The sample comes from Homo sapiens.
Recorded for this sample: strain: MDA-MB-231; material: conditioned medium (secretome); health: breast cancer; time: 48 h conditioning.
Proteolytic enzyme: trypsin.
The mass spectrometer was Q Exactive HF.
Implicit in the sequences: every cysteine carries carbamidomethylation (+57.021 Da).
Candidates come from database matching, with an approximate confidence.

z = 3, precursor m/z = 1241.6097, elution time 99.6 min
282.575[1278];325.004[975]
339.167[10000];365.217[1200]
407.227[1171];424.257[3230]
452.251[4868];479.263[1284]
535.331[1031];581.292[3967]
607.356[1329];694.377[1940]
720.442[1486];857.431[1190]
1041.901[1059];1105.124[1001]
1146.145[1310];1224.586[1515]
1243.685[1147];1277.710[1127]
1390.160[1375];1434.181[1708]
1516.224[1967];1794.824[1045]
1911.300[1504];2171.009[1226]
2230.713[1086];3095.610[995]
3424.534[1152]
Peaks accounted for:
| m/z | ion |
|---|---|
| 365.217 | y3 +FAK |
| 479.263 | y4 +N |
| 607.356 | y5 +K |
| 720.442 | y6 +L |
| 339.167 | b3 +(-17.03)-QIN |
| 452.251 | b4 +L |
| 581.292 | b5 +E |
| 694.377 | b6 +L |
| 857.431 | b7 +Y |
| 424.257 | a4 |
Ranked matches:
#1 (-17.03)-QINLELYASYVYLSMSYYFDRDDVALKNFAK [90%]
Formula: C174H252N38O51S; Monoisotopic mass: 3721.8014 Da; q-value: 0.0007; Protein: Ferritin heavy chain (FTH1, P02794); Position in protein: 24-54; Taxon: Homo sapiens; Order not shown by the fragments: Q1-N3, A8-A25, F29-K31